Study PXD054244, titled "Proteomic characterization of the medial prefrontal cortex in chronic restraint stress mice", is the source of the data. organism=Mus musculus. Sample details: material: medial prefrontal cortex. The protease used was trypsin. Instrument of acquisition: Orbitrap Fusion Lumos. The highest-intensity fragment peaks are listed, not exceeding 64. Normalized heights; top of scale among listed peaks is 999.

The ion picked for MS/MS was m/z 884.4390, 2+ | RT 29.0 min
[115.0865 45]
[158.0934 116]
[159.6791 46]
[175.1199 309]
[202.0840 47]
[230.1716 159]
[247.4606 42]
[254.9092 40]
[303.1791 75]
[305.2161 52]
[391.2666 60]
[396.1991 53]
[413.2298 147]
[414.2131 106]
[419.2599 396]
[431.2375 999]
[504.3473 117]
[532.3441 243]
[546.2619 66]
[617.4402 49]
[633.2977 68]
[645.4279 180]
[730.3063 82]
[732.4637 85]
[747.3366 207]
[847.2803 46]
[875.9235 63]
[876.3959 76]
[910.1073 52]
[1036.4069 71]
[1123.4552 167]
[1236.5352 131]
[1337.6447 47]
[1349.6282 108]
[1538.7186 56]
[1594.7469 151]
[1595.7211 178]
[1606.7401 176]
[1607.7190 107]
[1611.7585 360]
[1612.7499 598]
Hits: {"(+304.21)-NLLSC(+57.02)ENSDQGAR": "99%"}
Taxon: Mus musculus
Identified fragments:
[115.0865 45] "unknown"
[158.0934 116] "y1-NH3+"
[159.6791 46] "unknown"
[175.1199 309] "y1+"
[202.0840 47] "internal-NS"
[230.1716 159] "unknown"
[247.4606 42] "unknown"
[254.9092 40] "unknown"
[303.1791 75] "y3+"
[305.2161 52] "whole tag"
[391.2666 60] "a1+"
[396.1991 53] "unknown"
[413.2298 147] "y4-H2O+"
[414.2131 106] "y4-NH3+"
[419.2599 396] "b1+"
[431.2375 999] "y4+"
[504.3473 117] "a2+"
[532.3441 243] "b2+"
[546.2619 66] "y5+"
[617.4402 49] "a3+"
[633.2977 68] "y6+"
[645.4279 180] "b3+"
[730.3063 82] "y7-NH3+"
[732.4637 85] "b4+"
[747.3366 207] "y7+"
[847.2803 46] "unknown"
[875.9235 63] "p-NH3++"
[876.3959 76] "y8+"
[910.1073 52] "unknown"
[1036.4069 71] "y9+"
[1123.4552 167] "y10+"
[1236.5352 131] "y11+"
[1337.6447 47] "b9+"
[1349.6282 108] "y12+"
[1538.7186 56] "unknown"
[1594.7469 151] "unknown"
[1595.7211 178] "unknown"
[1606.7401 176] "unknown"
[1607.7190 107] "unknown"
[1611.7585 360] "unknown"
[1612.7499 598] "unknown"